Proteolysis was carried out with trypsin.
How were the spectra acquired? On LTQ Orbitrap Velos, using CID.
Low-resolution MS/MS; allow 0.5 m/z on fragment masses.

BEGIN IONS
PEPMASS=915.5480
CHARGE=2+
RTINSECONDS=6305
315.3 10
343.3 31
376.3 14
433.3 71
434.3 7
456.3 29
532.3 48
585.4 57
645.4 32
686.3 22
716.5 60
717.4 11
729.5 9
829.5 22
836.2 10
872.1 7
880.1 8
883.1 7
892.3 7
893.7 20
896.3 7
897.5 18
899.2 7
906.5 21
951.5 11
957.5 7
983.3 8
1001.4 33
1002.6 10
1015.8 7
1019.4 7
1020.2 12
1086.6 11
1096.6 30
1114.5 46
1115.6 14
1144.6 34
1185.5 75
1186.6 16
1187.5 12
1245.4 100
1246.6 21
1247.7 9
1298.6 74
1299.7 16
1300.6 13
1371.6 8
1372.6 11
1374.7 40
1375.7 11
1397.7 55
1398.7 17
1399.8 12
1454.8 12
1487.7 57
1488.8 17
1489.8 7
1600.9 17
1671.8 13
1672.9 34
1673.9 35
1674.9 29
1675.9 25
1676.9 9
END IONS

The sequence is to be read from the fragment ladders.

The 2+ precursor ion, m/z 915.5480, has neutral mass 1829.081 Da.

y series | from C-terminus | start H2O + H+ (19.018):
y1 376.3: +357.3 = K(+229.16)
y2 433.3: +57.0 = G
y3 532.3: +99.0 = V
y4 645.4: +113.1 = L/I
y5 716.5: +71.1 = A
y6 829.5: +113.0 = L/I
y8 1144.6: +315.1 = tentatively C(+125.05) + S, or E + W, order unknown
y10 1374.7: +230.1 = tentatively D + D, or E + T, or M + V, order unknown
y11 1487.7: +113.0 = L/I
Delta (MH+ - last y): 342.4 = L/I with the terminal +229.16

The b-ion series, read from the N-terminus, with a start of 1.007 (one proton):
b1 343.3: +342.3 = L/I with the terminal +229.16
b2 456.3: +113.0 = L/I
b3 585.4: +129.1 = E
b4 686.3: +100.9 = T
b6 1001.4: +315.1 = tentatively C(+125.05) + S, or E + W, order unknown
b7 1114.5: +113.1 = L/I
b8 1185.5: +71.0 = A
b9 1298.6: +113.1 = L/I
b10 1397.7: +99.1 = V
b11 1454.8: +57.1 = G
Step from the final b ion to the whole peptide (MH+ - H2O): 357.3 = K(+229.16)

So far the sequence reads (tmt)-LLET<315.1>LALVGK(tmt), with masses in place of the unread parts. Read L as L or I.

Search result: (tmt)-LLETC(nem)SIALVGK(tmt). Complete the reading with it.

The gap of 315.1 is C(nem)S, calculated 315.089.
Peptide mass: 1829.074 Da (calculated).

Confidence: near certain
Assignments: 376.3 [y1]; 433.3 [y2]; 532.3 [y3]; 645.4 [y4]; 716.5 [y5]; 829.5 [y6]; 1144.6 [y8]; 1374.7 [y10]; 1487.7 [y11]; 343.3 [b1]; 456.3 [b2]; 585.4 [b3]; 686.3 [b4]; 1001.4 [b6]; 1114.5 [b7]; 1185.5 [b8]; 1298.6 [b9]; 1397.7 [b10]; 1454.8 [b11]; 983.3 [b6-H2O]; 1096.6 [b7-H2O]; 315.3 [a1]; 1086.6 [a7]; 906.5 [precursor-H2O²⁺]; 434.3 [y2 isotope]; 717.4 [y5 isotope]; 1002.6 [b6 isotope]; 1115.6 [b7 isotope]; 1186.6 [b8 isotope]; 1299.7 [b9 isotope]; 1375.7 [y10 isotope]; 1398.7 [b10 isotope]; 1488.8 [y11 isotope]